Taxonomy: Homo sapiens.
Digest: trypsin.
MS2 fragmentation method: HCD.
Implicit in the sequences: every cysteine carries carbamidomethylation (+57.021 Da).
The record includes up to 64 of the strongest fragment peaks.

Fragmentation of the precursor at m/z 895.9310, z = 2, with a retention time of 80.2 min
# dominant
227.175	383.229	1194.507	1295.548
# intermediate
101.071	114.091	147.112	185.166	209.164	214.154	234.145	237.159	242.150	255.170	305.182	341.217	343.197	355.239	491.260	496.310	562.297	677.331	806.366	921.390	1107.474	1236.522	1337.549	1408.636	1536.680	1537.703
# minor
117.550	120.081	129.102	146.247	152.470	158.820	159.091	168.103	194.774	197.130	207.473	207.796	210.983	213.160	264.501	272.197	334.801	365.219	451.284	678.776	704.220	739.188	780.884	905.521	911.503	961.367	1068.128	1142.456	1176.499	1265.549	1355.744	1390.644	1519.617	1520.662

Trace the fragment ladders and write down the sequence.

The neutral mass of the precursor (m/z 895.9310, 2+) is 1789.847 Da.

Reading the y ions from the C-terminus, with water plus a proton (19.018) as the start:
y1 147.112: +128.094 = K
y2 234.145: +87.033 = S
y3 305.182: +71.037 = A
y4 491.260: +186.078 = W
y5 562.297: +71.037 = A
y6 677.331: +115.034 = D
y7 806.366: +129.035 = E
y8 921.390: +115.024 = D
y9 1107.474: +186.084 = W
y10 1194.507: +87.033 = S
y11 1295.548: +101.041 = T
y12 1408.636: +113.088 = L/I
y13 1536.680: +128.044 = Q
Final y -> MH+: 254.17 = an unread stretch

b-ion series, N-terminus onward, starting at 1.007 (a proton):
b ion 255.170: +254.163 = an unread stretch
b ion 383.229: +128.059 = Q
b ion 496.310: +113.081 = L/I

These steps get as far as <254.163>QLTSWDEDAWASK, leaving the gaps open. L is written for L/I.

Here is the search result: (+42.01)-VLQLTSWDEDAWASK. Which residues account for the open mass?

The gap of 254.163 is (+42.01)-VL, calculated 254.163.
Total: 1789.852 Da calculated, 1789.847 Da from the precursor.

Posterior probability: 0.99
Explained peaks: 383.229 [b3]; 1295.548 [y11]; 227.175 [a2]; 1194.507 [y10]; 255.170 [b2]; 1408.636 [y12]; 921.390 [y8]; 1107.474 [y9]; 114.091 [a1]; 101.071 [immonium Q]; 496.310 [b4]; 305.182 [y3]; 491.260 [y4]; 237.159 [b2-H2O]; 1536.680 [y13]; 806.366 [y7]; 242.150 [internal LQ]; 234.145 [y2]; 562.297 [y5]; 677.331 [y6]; 355.239 [a3]; 343.197 [internal QLT]; 147.112 [y1]; 214.154 [internal LQ-CO]; 1176.499 [y10-H2O]; 365.219 [b3-H2O]; 129.102 [y1-H2O]; 159.091 [immonium W]